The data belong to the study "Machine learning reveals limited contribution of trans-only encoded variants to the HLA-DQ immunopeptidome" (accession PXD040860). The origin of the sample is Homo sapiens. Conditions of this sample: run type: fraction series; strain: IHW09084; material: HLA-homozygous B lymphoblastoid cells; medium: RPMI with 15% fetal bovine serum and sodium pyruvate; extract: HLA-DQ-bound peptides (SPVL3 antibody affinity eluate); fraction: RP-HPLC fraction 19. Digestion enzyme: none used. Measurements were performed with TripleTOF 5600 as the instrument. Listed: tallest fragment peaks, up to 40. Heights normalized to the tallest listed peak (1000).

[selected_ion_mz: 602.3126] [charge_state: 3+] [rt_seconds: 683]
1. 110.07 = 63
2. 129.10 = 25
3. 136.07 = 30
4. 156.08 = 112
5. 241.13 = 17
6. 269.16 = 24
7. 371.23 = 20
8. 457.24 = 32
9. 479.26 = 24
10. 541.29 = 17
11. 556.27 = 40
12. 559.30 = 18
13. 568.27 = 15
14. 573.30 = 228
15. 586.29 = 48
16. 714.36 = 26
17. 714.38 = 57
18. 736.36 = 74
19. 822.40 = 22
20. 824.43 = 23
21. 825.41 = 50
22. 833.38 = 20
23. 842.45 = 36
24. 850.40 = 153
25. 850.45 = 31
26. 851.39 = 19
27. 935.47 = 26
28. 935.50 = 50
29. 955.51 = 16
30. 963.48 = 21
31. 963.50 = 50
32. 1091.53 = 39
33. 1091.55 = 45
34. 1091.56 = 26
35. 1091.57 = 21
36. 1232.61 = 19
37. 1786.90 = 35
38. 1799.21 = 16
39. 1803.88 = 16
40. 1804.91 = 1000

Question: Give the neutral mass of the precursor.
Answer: 1803.916 Da, i.e. (m/z − 1.00728) × 3.

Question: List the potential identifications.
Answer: RTLSDYNIQKESTLH
Est. probability: 99%

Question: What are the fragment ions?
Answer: 1804.91 parent, 573.30 b5, 850.40 b7, 156.08 y1, 736.36 b6, 110.07 immonium H, 714.38 y6, 963.50 b8, 825.41 y7-NH3, 586.29 y5, 1091.55 b9, 556.27 b5-NH3, 842.45 y7, 457.24 y4, 136.07 immonium Y, 269.16 y2, 824.43 y7-H2O, 371.23 b3, 833.38 b7-NH3, 1232.61 y10, 241.13 b2-NH3, 955.51 y8, 568.27 y5-H2O

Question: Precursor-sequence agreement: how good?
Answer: We calculate m/z 602.3111, so the error is +2.5 ppm.

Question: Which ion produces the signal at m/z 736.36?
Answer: The peak at m/z 736.36 belongs to b6, i.e. the first 6 residues (RTLSDY), charge 1+.